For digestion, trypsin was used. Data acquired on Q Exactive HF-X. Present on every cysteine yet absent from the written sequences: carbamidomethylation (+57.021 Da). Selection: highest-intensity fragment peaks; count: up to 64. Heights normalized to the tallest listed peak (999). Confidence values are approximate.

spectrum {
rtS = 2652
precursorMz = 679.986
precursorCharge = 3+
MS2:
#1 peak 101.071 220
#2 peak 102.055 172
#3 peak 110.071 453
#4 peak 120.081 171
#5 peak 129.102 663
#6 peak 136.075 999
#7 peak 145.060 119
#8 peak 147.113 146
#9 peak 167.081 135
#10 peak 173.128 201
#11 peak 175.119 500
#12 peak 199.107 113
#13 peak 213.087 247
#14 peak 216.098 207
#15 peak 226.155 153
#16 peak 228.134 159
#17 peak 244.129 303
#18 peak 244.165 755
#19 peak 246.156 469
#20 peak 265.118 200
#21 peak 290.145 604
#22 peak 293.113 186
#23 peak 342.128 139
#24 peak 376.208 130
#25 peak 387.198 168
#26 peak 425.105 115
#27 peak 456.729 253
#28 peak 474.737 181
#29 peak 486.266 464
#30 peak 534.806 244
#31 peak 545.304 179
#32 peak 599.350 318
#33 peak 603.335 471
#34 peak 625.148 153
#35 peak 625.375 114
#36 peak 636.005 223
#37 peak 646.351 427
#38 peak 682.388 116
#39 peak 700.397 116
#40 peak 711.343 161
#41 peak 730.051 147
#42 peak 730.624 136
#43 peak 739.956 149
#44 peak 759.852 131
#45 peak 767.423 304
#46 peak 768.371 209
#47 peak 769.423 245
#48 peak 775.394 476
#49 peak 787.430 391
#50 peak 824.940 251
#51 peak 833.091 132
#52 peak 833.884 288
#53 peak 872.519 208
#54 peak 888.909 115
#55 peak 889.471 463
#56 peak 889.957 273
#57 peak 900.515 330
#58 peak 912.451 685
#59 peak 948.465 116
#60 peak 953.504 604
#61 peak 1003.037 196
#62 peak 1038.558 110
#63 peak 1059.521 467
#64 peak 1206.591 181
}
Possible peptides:
1) SGVQMNTNFFHETGLEAR	99%
PTMs: none
Theoretical neutral mass: 2036.9374 Da
Backbone bonds with an ion: 13 of 17
Order taken from the database: S1-G2, T7-N8, G14-E16
Explained peaks:
  101.071 imm Q
  102.055 imm E
  110.071 imm H
  120.081 imm F
  145.060 b2
  175.119 y1
  244.129 b3
  246.156 y2
  456.729 y8^2
  545.304 y5
  646.351 y6
  711.343 y12^2
  759.852 y13-17^2
  768.371 y13^2
  775.394 y7
  833.884 y14^2
  888.909 y15-18^2
  912.451 y8
  1059.521 y9
  1206.591 y10
Probable co-eluting peptide: RTEVLTSLYEEAVKEDNTIHWTRPQKPR, 5+, precursor 680.16. Ions: b3 387.198, b4 486.266, b5 599.350, y5 625.375, b6 700.397, b7 787.430, b8 900.515